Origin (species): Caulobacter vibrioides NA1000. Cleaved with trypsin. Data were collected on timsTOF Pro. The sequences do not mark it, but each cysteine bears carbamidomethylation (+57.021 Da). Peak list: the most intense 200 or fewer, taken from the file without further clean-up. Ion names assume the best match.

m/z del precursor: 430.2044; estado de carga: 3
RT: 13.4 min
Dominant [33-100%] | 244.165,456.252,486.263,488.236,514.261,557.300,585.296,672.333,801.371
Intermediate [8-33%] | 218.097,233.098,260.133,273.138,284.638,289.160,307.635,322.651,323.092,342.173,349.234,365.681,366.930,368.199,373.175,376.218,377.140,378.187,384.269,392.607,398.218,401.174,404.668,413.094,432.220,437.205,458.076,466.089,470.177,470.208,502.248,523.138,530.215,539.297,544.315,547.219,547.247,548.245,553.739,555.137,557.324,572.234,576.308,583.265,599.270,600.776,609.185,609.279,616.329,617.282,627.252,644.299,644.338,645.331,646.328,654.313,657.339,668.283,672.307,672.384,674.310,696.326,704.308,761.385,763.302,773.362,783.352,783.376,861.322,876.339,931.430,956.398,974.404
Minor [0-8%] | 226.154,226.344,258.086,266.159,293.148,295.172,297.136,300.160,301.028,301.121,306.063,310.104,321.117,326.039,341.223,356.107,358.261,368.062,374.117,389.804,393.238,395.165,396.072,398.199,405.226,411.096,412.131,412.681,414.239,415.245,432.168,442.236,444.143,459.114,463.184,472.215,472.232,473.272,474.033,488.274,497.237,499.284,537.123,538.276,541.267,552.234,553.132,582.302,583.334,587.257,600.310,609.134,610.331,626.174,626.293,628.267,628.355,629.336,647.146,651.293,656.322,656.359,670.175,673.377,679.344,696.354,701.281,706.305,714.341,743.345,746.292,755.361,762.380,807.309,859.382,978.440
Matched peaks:
mz,ion
244.165,y2 +PK
488.236,y4 +ED
617.282,y5 +E
704.308,y6 +S
609.279,y10^2+
341.223,b3 +ALR
456.252,b4 +D
585.296,b5 +E
293.148,b5^2+
672.333,b6 +S
801.371,b7 +E
226.154,y2-H2O
342.173,y3-NH3
599.270,y5-H2O
600.776,y10-NH3^2+
284.638,b5-NH3^2+
654.313,b6-H2O
783.352,b7-H2O
557.300,a5
644.338,a6
356.107,int. EED-H2O
374.117,int. EED
401.174,int. RDE
514.261,int. LRDE
Plausible peptides:
- ALRDESEEDPK: 99%
Mods: none; Calculated mass: 1287.5943 Da; Precursor error: -2.2 ppm; Matched intensity: 34%; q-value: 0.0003; Source protein: Succinate--CoA ligase [ADP-forming] subunit beta (sucC, B8GYZ1); Residues: 241-251; Residues the ladder does not order: L2-R3, E8-D9, P10-K11